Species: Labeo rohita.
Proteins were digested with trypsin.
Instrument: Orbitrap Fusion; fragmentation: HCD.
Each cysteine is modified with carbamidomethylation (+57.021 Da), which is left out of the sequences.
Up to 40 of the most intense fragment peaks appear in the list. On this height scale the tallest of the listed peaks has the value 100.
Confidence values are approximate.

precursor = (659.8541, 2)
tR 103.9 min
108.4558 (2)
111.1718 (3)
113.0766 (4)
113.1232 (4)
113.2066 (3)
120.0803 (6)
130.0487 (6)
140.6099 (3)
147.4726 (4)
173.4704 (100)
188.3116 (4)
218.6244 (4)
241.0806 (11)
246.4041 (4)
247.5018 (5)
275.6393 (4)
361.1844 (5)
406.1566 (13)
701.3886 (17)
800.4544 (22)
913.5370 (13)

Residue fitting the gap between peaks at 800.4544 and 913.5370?
The difference is 113.0826, which corresponds to leucine or isoleucine (L/I), residue mass 113.0841.

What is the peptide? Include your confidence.
1. (ac)-SEFLVNLLGER (confidence 99%)

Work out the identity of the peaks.
imm F: 120.08
b1: 130.05
b2-H2O: 241.08
b3: 406.16
y6: 701.39
y7: 800.45
y8: 913.54

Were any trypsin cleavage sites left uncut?
No.

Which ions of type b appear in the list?
b1 and b3.

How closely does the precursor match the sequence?
The calculated m/z equals 659.8537; accordingly, the error equals +0.6 ppm.